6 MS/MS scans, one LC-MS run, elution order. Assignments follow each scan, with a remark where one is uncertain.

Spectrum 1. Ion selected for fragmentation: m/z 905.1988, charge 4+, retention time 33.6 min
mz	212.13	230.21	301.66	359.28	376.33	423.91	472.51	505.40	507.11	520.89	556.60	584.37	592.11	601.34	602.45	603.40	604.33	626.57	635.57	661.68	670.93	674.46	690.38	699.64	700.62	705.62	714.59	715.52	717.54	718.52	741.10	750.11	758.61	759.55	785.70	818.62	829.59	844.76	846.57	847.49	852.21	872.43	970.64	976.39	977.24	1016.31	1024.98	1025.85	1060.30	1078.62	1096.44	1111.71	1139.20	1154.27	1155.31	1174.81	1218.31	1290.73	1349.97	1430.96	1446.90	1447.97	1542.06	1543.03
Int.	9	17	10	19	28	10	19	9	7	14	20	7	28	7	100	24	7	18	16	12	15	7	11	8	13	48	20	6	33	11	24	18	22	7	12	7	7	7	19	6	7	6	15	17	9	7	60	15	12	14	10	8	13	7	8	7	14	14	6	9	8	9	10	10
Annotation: 376.33: y1+ +K[TMT6plex]; 505.40: y2+ +E; 758.61: y5+ +GVP; 970.64: y7+ +PD; 976.39: y15++; 1024.98: y16++ +P; 1060.30: y17++ +A; 1139.20: y19++ +SA; 1174.81: y20++ +A; 1218.31: y21++ +S; 717.54: b4+; 846.57: b5+ +E; 423.91: b5++; 472.51: b6++ +P; 520.89: b7++ +P; 1111.71: b8+ +A; 556.60: b8++; 592.11: b9++ +A; 635.57: b10++ +S; 670.93: b11++ +A; 714.59: b12++ +S; 750.11: b13++ +A; 785.70: b14++ +A; 829.59: b5-NH3+; 705.62: b12-H2O++; 301.66: b3++ or y3++; 359.28: b4++ or y1-NH3+; 602.45: y3+ or b3+; 718.52: b4+ 13C; 759.55: y5+ 13C; 847.49: b5+ 13C
Candidate: [TMT6plex]-RSEDEPPAASASAAPPPQRDEEEPDGVPEK[TMT6plex] selected as M+1 [0.70]; else [TMT6plex]-RSEDEPPAASASAAPPPQ[Deamidated]RDEEEPDGVPEK[TMT6plex] [0.15]; else none of these [0.15]
The extra dalton could be deamidation or an isotope peak.

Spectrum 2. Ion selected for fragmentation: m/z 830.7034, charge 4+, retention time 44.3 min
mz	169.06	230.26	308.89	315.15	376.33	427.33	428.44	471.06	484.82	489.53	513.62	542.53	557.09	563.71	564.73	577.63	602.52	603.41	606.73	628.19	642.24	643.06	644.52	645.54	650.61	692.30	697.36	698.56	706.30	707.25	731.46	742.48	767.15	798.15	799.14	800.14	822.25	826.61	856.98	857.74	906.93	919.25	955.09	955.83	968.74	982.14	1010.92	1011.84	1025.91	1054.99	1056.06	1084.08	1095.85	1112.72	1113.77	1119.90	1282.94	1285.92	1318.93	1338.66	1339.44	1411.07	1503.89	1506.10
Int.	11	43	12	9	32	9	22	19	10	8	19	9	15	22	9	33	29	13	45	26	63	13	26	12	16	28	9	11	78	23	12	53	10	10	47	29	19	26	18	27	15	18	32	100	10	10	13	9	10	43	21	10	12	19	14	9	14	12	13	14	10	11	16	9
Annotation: 376.33: y1+ +K[TMT6plex]; 602.52: y3+ +PE; 731.46: y4+ +E; 1112.72: y7+ +PQR; 557.09: y7++; 606.73: y8++ +V; 799.14: y12++; 856.98: y13++ +D; 822.25: y20+++; 1338.66: y22++ +PN; 644.52: b2+ +[TMT6plex]-GK[TMT6plex]; 428.44: b4++ +PN; 968.74: b5+ +I; 484.82: b5++; 513.62: b6++ +G; 577.63: b7++ +Q; 1282.94: b8+ +E; 642.24: b8++; 919.25: b13++; 1054.99: b16++ +AAE; 1285.92: b20-H2O++; 706.30: b9++ or y10++; 906.93: y14++ or b21+++; 603.41: y3+ 13C; 645.54: b2+ 13C; 1113.77: y7+ 13C
Candidate: [TMT6plex]-GK[TMT6plex]PNIGQEQPVDDAAEVPQREPEK[TMT6plex] selected as M+1 [0.80]; else [TMT6plex]-GK[TMT6plex]PNIGQEQPVDDAAEVPQ[Deamidated]REPEK[TMT6plex] [0.05]; else none of these [0.15]

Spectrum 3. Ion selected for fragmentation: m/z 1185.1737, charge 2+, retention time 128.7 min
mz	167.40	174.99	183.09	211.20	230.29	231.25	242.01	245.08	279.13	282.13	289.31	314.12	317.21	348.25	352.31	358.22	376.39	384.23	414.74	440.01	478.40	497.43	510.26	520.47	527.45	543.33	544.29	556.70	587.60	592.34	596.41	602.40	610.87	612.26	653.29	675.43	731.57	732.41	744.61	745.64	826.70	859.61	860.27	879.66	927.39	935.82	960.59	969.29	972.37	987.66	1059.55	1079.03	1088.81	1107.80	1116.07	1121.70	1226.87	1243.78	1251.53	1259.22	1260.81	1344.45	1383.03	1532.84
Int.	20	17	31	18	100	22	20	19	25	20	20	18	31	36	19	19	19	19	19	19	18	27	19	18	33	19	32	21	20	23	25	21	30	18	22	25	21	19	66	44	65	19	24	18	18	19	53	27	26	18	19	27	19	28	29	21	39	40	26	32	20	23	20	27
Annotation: 376.39: y1+ +K[TMT6plex]; 744.61: y5+; 987.66: y7+ +EN; 317.21: b1+ +[TMT6plex]-S; 527.45: b3+ +PL; 731.57: b5+ +FG; 859.61: b6+ +Q; 358.22: y1-H2O+; 289.31: a1+
Candidate: [TMT6plex]-SPLFGQYFVLENPGTIK[TMT6plex] selected as M+1 [0.30]; else none of these [0.70]

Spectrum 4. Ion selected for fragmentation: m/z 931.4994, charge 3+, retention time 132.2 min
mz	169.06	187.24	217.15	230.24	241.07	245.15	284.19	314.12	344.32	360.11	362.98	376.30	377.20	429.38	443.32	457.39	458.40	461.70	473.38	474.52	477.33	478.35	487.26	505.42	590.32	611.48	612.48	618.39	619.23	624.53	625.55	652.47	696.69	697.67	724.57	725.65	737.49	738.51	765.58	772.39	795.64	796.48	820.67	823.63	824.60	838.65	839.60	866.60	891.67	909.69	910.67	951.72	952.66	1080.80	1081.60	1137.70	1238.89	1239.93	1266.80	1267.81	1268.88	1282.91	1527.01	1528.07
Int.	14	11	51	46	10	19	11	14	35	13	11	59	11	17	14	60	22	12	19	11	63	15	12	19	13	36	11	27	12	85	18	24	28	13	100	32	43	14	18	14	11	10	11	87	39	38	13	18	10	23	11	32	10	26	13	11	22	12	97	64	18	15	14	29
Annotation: 376.30: y1+ +K[TMT6plex]; 477.33: y2+ +T; 624.53: y3+ +F; 737.49: y4+ +L; 838.65: y5+ +T; 909.69: y6+ +A; 1282.91: y9+ +S[Formyl]EE; 1527.01: y11+ +PF; 344.32: b1+ +[TMT6plex]-N; 457.39: b2+ +L; 611.48: b4+ +PG; 724.57: b5+ +L; 362.98: b5++; 823.63: b6+ +V; 951.72: b7+ +Q; 1080.80: b8+ +E; 1137.70: b9+ +G; 1266.80: b10+ +E; 891.67: y6-H2O+; 429.38: a2+; 795.64: a6+; 377.20: y1+ 13C; 458.40: b2+ 13C; 478.35: y2+ 13C; 612.48: b4+ 13C; 625.55: y3+ 13C; 725.65: b5+ 13C; 738.51: y4+ 13C; 824.60: b6+ 13C; 839.60: y5+ 13C; 910.67: y6+ 13C; 952.66: b7+ 13C; 1267.81: b10+ 13C
Candidate: [TMT6plex]-NLPGLVQEGEPFS[Formyl]EEATLFTK[TMT6plex] [0.85]; else none of these [0.15]
Elemental formula: C121[13C]8H200N26[15N]2O40
Error: +2.8 ppm
Backbone bonds with an ion: 16 of 20

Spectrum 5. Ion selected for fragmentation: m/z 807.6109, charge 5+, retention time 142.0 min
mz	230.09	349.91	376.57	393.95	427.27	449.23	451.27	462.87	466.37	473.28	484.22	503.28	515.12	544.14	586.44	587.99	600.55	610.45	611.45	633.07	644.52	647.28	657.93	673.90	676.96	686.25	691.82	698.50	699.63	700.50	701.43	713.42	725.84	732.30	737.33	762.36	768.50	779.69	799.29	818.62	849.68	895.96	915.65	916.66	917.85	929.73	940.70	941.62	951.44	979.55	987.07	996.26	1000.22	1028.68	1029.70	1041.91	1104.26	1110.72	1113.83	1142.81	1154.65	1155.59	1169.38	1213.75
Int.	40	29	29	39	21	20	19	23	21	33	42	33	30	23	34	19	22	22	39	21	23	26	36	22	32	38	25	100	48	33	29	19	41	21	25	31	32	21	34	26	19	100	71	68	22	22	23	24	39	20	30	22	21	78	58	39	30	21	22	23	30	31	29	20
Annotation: 473.28: y5+; 698.50: y7+ +PQ; 349.91: y7++; 940.70: y9+ +EL; 1041.91: y10+ +T; 1154.65: y11+ +I; 586.44: b3+ +[TMT6plex]-LQD; 915.65: b6+ +ISE; 1028.68: b7+ +L; 768.50: b5-H2O+; 1113.83: b20-H2O++ or a8+; 699.63: y7+ 13C; 1029.70: b7+ 13C
Candidate: [TMT6plex]-LQDISELLATGAGLSESEAEPDGDHNITELPQAVAGR selected as M+1 [0.55]; else [TMT6plex]-LQDISELLATGAGLSESEAEPDGDHN[Deamidated]ITELPQAVAGR [0.30]; else none of these [0.15]
The extra dalton could be deamidation or an isotope peak.

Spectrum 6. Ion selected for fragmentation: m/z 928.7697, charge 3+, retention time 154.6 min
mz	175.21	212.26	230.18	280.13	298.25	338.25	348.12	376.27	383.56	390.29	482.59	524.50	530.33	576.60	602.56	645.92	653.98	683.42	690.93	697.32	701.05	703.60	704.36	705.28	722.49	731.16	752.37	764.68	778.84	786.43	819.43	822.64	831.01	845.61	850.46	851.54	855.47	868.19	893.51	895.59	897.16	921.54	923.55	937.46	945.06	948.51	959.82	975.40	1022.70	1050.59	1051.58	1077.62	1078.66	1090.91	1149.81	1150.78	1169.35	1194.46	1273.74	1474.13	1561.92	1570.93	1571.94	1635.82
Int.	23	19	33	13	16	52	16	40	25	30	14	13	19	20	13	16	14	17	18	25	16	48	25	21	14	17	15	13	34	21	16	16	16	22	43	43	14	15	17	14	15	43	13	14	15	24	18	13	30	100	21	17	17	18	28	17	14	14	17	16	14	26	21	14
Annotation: 175.21: y1+ +R; 338.25: y2+ +Y; 948.51: y7+; 1077.62: y8+ +E; 390.29: b1+ +[TMT6plex]-C[Carbamidomethyl]; 703.60: b4+ +PTD; 850.46: b5+ +F; 921.54: b6+ +A; 1050.59: b7+ +E; 893.51: a6+; 1051.58: b7+ 13C
Candidate: [TMT6plex]-C[Carbamidomethyl]PTDFAEVPSILM[Oxidation]EYFANDYR selected as M+1 [0.98]
Elemental formula: C122[13C]4H184N27[15N]O39S2
Backbone bonds with an ion: 9 of 20

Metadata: Species of origin: Homo sapiens. Proteins were proteolysed with trypsin. Tandem mass spectra were obtained on Orbitrap Fusion by means of HCD fragmentation. Fragment tolerance: 0.5 m/z.